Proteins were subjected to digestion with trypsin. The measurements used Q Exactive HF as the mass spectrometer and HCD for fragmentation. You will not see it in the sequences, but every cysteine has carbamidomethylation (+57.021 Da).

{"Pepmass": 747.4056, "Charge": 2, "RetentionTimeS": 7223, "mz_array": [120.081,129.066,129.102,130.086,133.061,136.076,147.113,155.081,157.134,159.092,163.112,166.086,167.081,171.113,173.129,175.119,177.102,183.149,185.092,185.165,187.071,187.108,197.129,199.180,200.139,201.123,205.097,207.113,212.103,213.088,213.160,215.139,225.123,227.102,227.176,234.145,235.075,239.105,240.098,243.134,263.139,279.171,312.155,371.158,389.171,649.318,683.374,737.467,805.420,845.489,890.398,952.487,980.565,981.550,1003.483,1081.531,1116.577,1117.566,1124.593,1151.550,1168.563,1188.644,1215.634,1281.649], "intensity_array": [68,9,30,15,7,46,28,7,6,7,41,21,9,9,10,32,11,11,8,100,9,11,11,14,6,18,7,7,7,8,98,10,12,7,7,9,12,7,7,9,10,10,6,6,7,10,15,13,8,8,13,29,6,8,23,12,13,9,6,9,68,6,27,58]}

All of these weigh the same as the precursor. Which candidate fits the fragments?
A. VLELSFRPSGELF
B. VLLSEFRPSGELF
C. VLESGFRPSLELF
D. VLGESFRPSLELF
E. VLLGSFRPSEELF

Option B, VLLSEFRPSGELF. Matched b and y ions by option: 9 for A, 11 for B, 5 for C, 5 for D and 6 for E.

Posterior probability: 0.99
Marked peaks: 166.09 y1; 279.17 y2; 649.32 y6; 805.42 y7; 952.49 y8; 1081.53 y9; 1168.56 y10; 1281.65 y11; 213.16 b2; 845.49 b7; 1215.63 b11; 185.17 a2; 167.08 internal PS-18; 173.13 internal LS-28; 185.09 internal PS; 187.07 internal GE; 199.18 internal LL-28; 201.12 internal LS; 215.14 internal EL-28; 225.12 internal EL-18; 227.18 internal LL; 243.13 internal EL; 371.16 internal PSGE; 120.08 imm(F)